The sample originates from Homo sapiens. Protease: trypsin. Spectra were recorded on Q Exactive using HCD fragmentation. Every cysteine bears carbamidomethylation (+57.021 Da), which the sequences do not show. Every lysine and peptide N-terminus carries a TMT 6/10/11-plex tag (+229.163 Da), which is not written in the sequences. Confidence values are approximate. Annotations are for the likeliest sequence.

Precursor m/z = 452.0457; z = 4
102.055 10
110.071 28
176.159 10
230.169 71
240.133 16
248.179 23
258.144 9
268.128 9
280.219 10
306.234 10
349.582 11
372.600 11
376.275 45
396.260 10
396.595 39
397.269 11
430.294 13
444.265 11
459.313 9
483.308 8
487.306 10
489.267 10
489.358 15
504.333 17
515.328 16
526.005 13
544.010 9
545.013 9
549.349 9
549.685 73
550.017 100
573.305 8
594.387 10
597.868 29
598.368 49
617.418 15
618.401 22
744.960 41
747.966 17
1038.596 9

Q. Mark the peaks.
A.
m/z 376.28: y1+ +K
m/z 489.36: y2+ +L
m/z 618.40: y3+ +E
m/z 594.39: b4++
m/z 396.60: b4+++
m/z 102.06: immonium E
m/z 230.17: whole tag

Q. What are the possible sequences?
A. KKQDELK (confidence 90%)

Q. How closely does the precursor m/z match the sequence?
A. The error is -3.1 ppm relative to the theoretical m/z of 452.0471.